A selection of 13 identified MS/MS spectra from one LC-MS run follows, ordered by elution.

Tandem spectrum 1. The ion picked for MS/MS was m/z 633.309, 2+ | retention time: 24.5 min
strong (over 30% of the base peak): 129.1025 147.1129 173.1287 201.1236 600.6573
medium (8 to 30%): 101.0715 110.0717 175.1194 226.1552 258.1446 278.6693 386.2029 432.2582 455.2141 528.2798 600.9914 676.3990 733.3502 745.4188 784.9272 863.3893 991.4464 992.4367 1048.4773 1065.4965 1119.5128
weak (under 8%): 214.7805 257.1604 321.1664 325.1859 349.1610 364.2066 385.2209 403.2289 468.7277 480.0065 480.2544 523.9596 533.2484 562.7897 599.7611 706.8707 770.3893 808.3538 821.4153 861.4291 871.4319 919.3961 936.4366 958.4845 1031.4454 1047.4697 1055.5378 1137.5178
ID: TVEDRFDQQK - 99%
Ion assignments: 101.0715 immonium Q; 129.1025 y1-H2O; 147.1129 y1; 173.1287 a2; 201.1236 b2; 257.1604 y2-H2O; 258.1446 y2-NH3; 385.2209 y3-H2O; 386.2029 y3-NH3; 403.2289 y3; 468.7277 y7^2; 533.2484 y8^2; 821.4153 y6; 863.3893 b7; 936.4366 y7; 991.4464 b8; 1047.4697 y8-H2O; 1048.4773 y8-NH3; 1065.4965 y8; 1119.5128 b9

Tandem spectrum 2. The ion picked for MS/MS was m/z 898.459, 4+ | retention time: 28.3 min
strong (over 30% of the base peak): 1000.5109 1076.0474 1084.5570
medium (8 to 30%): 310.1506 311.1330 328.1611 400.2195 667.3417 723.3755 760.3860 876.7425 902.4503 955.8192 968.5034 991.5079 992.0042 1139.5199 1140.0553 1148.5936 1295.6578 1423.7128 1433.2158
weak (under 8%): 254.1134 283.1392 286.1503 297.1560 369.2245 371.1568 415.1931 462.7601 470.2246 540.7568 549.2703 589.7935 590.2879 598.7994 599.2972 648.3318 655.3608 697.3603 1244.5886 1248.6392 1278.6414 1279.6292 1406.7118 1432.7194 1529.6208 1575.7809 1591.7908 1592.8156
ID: QAQPSSKPASDVVQPAPVHTQGQVNDENRRPPR - 90%
Ion assignments: 297.1560 internal AQP; 310.1506 b3-H2O; 311.1330 b3-NH3; 328.1611 b3; 369.2245 y3; 371.1568 internal PASD; 400.2195 internal PSSK; 415.1931 internal TQGQ; 462.7601 y7^2; 470.2246 internal PASDV; 540.7568 b11-NH3^2; 549.2703 b11^2; 589.7935 b12-H2O^2; 590.2879 b12-NH3^2; 598.7994 b12^2; 599.2972 b12^2+i; 648.3318 b13^2; 667.3417 y17^3; 723.3755 y19^3; 902.4503 y15^2; 991.5079 y17-H2O^2; 992.0042 y17-NH3^2; 1000.5109 y17^2; 1076.0474 y19-NH3^2; 1084.5570 y19^2; 1148.5936 y20^2; 1278.6414 b13-NH3; 1295.6578 b13; 1423.7128 b14; 1432.7194 y26^2; 1433.2158 y26^2+i; 1591.7908 b16

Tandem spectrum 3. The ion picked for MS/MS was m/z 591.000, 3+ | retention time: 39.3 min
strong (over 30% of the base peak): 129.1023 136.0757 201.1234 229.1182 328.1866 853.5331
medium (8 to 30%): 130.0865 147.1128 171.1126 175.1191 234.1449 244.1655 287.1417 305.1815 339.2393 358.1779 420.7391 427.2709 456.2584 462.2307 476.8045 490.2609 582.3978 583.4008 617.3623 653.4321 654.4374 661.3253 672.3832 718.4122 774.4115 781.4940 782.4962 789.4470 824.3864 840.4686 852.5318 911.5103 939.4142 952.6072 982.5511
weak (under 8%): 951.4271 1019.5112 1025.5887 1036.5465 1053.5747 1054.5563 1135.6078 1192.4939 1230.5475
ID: LAARPYPAAAATGGVASVK - 90%
Ion assignments: 129.1023 y1-H2O; 130.0865 y1-NH3; 136.0757 immonium Y; 147.1128 y1; 358.1779 internal PYP; 420.7391 b8^2; 456.2584 b9^2; 617.3623 y7; 672.3832 b6; 718.4122 y8; 789.4470 y9; 840.4686 b8; 911.5103 b9; 982.5511 b10; 1025.5887 a11; 1053.5747 b11
Probably co-isolated: DLVAQAPLKPK [z=2] - 229.1182 b2; 244.1655 y2; 328.1866 b3; 582.3978 y5; 653.4321 y6; 781.4940 y7; 852.5318 y8

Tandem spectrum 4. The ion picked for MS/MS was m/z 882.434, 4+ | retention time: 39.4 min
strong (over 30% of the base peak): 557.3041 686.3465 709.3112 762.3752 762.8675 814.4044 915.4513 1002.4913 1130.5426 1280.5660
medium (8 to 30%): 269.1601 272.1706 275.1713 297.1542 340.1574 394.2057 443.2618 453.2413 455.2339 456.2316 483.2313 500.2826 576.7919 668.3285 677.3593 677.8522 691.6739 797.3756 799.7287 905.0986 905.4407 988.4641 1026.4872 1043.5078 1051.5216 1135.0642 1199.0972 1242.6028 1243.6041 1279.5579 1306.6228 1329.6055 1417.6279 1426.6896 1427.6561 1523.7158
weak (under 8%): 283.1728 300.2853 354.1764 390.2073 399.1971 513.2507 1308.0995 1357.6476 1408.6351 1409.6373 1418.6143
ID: AGPAWMVTRNEGHEEKPLPPAQSQTQEGGPAAGK - 90%
Ion assignments: 269.1601 a4; 275.1713 y3; 297.1542 b4; 394.2057 internal PPAQ; 399.1971 y9-NH3^2; 443.2618 y5; 483.2313 b5; 500.2826 y6; 513.2507 y11-H2O^2; 557.3041 y7; 668.3285 y8-H2O; 686.3465 y8; 762.3752 y16^2; 797.3756 y9-NH3; 799.7287 b22^3; 905.0986 b25^3; 905.4407 b25^3+i; 915.4513 y10; 1002.4913 b18^2; 1026.4872 y11-NH3; 1043.5078 y11; 1051.5216 y21-H2O^2; 1130.5426 y12; 1135.0642 b21^2; 1199.0972 b22^2; 1242.6028 b23^2; 1306.6228 b24^2; 1426.6896 y15

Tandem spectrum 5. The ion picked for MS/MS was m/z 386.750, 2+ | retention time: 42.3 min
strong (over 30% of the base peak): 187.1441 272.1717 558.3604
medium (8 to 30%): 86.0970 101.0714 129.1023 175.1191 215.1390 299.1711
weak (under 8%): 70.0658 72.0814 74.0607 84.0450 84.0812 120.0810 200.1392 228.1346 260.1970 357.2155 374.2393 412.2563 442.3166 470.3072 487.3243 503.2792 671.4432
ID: TIALNLK - 99%
Ion assignments: 74.0607 a1; 84.0812 immonium K-NH3; 86.0970 immonium L/I; 129.1023 y1-H2O; 187.1441 a2; 200.1392 internal LN-CO; 215.1390 b2; 228.1346 internal LN; 260.1970 y2; 299.1711 internal ALN; 357.2155 y3-NH3; 374.2393 y3; 412.2563 internal IALN; 487.3243 y4; 558.3604 y5; 671.4432 y6

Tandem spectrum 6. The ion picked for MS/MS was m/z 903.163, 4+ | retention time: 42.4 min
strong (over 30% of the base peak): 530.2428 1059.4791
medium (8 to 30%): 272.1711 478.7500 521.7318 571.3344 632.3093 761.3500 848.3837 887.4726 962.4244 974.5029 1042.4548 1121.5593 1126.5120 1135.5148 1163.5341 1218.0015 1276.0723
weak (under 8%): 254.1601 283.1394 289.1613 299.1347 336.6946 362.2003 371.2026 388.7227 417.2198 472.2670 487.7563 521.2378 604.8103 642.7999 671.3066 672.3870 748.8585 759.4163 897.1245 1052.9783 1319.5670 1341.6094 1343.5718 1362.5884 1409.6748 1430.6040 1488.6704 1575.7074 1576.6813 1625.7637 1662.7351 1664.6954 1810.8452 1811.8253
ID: RPFAVTSQSFSSNSEGQHSSFGPQPNSENTQNR - 99%
Ion assignments: 254.1601 b2; 283.1394 internal GPQ; 289.1613 y2; 299.1347 internal PNS; 336.6946 b6^2; 371.2026 b7-H2O^2; 417.2198 y3; 472.2670 b4; 478.7500 b9-H2O^2; 487.7563 b9^2; 521.2378 y9-H2O^2; 521.7318 y9-NH3^2; 530.2428 y9^2; 571.3344 b5; 604.8103 b11^2; 632.3093 y5; 642.7999 y11^2; 671.3066 y12^2; 672.3870 b6; 748.8585 b14^2; 759.4163 b7; 761.3500 y6; 848.3837 y7; 887.4726 b8; 962.4244 y8; 974.5029 b9; 1042.4548 y9-NH3; 1052.9783 b20-NH3^2; 1059.4791 y9; 1121.5593 b10; 1126.5120 b21-NH3^2; 1163.5341 b22^2; 1276.0723 b24^2; 1341.6094 y12; 1409.6748 b13; 1488.6704 y13; 1575.7074 y14; 1625.7637 b15; 1662.7351 y15; 1810.8452 b17

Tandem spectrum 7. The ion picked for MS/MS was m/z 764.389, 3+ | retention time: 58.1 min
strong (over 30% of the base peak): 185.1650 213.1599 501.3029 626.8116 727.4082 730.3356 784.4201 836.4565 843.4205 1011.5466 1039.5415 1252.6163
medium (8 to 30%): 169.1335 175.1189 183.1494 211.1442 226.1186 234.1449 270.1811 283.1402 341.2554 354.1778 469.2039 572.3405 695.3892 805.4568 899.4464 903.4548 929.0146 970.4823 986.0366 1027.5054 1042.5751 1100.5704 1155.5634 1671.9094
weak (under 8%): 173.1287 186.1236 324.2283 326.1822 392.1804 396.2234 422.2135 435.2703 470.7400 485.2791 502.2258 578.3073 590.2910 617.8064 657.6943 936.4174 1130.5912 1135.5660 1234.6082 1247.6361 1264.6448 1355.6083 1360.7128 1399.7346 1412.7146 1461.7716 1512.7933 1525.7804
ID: RESEVELPVPGAGADGPEPGLSK - 99%
Ion assignments: 183.1494 internal LP-CO; 211.1442 internal LP; 226.1186 internal PGA; 234.1449 y2; 283.1402 internal PGAG; 354.1778 internal PGAGA; 422.2135 b7^2; 469.2039 internal PGAGAD; 470.7400 b8^2; 501.3029 y5; 502.2258 b4; 617.8064 y14-H2O^2; 626.8116 y14^2; 730.3356 b6; 784.4201 y8; 843.4205 b7; 899.4464 y9; 970.4823 y10; 1011.5466 a9; 1027.5054 y11; 1039.5415 b9; 1155.5634 y13; 1234.6082 y14-H2O; 1247.6361 b12-NH3; 1252.6163 y14; 1264.6448 b12

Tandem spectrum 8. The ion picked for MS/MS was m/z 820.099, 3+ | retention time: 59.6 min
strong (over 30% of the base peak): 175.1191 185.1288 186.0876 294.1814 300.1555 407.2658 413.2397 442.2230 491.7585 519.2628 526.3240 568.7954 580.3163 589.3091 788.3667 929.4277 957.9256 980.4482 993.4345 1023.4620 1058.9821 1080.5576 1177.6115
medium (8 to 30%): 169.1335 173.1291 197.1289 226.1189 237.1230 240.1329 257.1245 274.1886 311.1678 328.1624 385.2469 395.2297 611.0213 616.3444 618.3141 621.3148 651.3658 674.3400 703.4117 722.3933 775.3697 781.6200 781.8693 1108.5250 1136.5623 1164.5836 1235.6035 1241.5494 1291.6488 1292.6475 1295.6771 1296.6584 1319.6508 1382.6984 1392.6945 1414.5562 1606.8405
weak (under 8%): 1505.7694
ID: AIGQAPSNLTITNPPNFAAPQAHK - 90%
Ion assignments: 185.1288 b2; 240.1329 internal AAP; 257.1245 internal GQA; 580.3163 y5; 589.3091 y11^2; 651.3658 y6; 722.3933 y7; 1080.5576 y10; 1177.6115 y11; 1291.6488 y12; 1292.6475 y12+i; 1392.6945 y13; 1505.7694 y14; 1606.8405 y15

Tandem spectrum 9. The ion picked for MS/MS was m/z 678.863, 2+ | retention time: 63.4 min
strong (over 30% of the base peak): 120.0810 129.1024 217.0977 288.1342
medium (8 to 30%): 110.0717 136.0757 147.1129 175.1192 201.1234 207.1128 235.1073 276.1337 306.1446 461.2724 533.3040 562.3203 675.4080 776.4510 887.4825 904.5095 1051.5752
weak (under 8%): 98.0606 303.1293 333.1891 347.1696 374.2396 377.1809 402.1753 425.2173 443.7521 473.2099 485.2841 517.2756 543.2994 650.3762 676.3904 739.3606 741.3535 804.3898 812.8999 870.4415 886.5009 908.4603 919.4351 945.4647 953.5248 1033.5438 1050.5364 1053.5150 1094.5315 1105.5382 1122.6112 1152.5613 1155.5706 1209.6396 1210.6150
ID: FSAFQTITSNIK - 99%
Ion assignments: 120.0810 immonium F; 129.1024 y1-H2O; 147.1129 y1; 207.1128 a2; 217.0977 b2-H2O; 235.1073 b2; 276.1337 internal FQ; 288.1342 b3-H2O; 303.1293 internal TSN; 306.1446 b3; 347.1696 internal AFQ; 374.2396 y3; 377.1809 internal FQT; 443.7521 y8-H2O^2; 461.2724 y4; 562.3203 y5; 675.4080 y6; 776.4510 y7; 886.5009 y8-H2O; 887.4825 y8-NH3; 904.5095 y8; 1051.5752 y9; 1122.6112 y10; 1209.6396 y11; 1210.6150 b11

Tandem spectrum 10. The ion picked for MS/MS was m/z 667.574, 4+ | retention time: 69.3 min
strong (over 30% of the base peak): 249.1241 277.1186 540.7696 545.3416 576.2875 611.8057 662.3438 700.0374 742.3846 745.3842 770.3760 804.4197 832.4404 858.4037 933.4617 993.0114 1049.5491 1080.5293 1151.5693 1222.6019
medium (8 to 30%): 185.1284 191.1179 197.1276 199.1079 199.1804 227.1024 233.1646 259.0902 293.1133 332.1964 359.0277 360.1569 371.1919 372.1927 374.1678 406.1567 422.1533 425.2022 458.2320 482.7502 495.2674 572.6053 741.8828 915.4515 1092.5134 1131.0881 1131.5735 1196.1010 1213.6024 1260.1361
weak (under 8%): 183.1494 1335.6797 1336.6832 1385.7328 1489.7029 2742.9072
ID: QEIAFYSLPEFEEWKSSTPNHK - 90%
Ion assignments: 371.1919 b3; 425.2022 b4-NH3; 495.2674 y4; 572.6053 y14^3; 770.3760 y7; 858.4037 y14^2; 1213.6024 y10; 1489.7029 y12

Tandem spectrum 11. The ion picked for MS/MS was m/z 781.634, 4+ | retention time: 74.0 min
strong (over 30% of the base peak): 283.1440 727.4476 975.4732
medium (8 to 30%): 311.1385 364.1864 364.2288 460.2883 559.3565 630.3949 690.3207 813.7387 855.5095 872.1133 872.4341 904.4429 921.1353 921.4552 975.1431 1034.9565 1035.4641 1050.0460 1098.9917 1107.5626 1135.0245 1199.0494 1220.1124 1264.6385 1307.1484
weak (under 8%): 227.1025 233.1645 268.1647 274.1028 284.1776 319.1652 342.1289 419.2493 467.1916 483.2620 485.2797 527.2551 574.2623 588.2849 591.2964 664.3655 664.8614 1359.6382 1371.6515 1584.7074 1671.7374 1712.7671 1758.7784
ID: SIYFSSPEDHSGRLGPEFFDQPAVTLAR - 90%
Ion assignments: 227.1025 internal PE; 268.1647 internal LGP; 283.1440 internal YF-CO; 311.1385 internal YF; 342.1289 internal PED; 364.1864 b3; 364.2288 y7^2; 419.2493 y8-H2O^2; 460.2883 y4; 559.3565 y5; 630.3949 y6; 727.4476 y7; 813.7387 y22^3; 855.5095 y8; 975.1431 y26^3; 975.4732 y26^3+i; 1135.0245 b20^2; 1199.0494 b21^2; 1220.1124 y22^2; 1307.1484 y24^2; 1371.6515 y25-H2O^2

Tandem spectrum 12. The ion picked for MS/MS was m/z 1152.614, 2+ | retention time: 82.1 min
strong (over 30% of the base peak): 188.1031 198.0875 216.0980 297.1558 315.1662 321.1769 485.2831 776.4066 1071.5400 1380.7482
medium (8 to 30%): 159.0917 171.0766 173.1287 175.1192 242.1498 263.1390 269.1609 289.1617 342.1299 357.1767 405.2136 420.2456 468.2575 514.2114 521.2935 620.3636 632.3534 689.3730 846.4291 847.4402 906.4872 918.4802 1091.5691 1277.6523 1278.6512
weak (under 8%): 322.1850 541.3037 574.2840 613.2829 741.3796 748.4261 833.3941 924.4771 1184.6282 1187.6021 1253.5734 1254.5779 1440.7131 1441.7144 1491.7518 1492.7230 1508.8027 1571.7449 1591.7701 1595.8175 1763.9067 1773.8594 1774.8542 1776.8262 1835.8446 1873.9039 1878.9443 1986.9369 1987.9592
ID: ALLQDPASQPVLPQPQMAFPR - 90%
Ion assignments: 175.1192 y1; 541.3037 b5; 846.4291 y7; 924.4771 b9; 1071.5400 y9; 1184.6282 y10; 1380.7482 y12; 1508.8027 y13; 1595.8175 y14; 1763.9067 y16; 1878.9443 y17

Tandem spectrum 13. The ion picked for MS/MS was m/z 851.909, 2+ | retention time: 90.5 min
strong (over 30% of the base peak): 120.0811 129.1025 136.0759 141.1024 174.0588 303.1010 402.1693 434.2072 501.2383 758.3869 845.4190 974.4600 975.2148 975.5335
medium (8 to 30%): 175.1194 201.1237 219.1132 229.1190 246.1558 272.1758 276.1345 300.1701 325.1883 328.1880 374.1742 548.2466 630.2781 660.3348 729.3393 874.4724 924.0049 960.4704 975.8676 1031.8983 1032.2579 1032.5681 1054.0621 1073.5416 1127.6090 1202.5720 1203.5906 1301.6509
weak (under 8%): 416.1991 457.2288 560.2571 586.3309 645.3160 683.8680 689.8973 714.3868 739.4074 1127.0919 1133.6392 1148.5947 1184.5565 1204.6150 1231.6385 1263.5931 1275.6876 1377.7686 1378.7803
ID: (ac)-MEVVEVESPLNPSCK - 99%
Ion assignments: 129.1025 y1-H2O; 174.0588 b1; 201.1237 internal EV-CO; 229.1190 internal EV; 303.1010 b2; 325.1883 internal PLN; 328.1880 internal EVV; 374.1742 a3; 402.1693 b3; 416.1991 y4-H2O; 434.2072 y4; 457.2288 internal EVVE; 501.2383 b4; 548.2466 y5; 630.2781 b5; 758.3869 y7; 845.4190 y8; 974.4600 y9; 1184.5565 y11-H2O; 1202.5720 y11; 1301.6509 y12

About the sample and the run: Origin (species): Mus musculus. The study asks how the Xist-binding protein SPEN mediates gene silencing during X-chromosome loss of activity in mouse embryos and embryonic stem cells. Proteomics after GFP-trap pull-down from nuclear extracts was used to identify protein partners of SPEN's SPOC domain. Nuclear extracts from 50 million cells, sonication and Benzonase digestion, overnight GFP-trap magnetic agarose immunoprecipitation, five washes. Sample conditions: material: nuclear extract; extract: GFP-trap immunoprecipitate. Protease for the digest: trypsin. Run on Q Exactive HF-X, fragmented with HCD.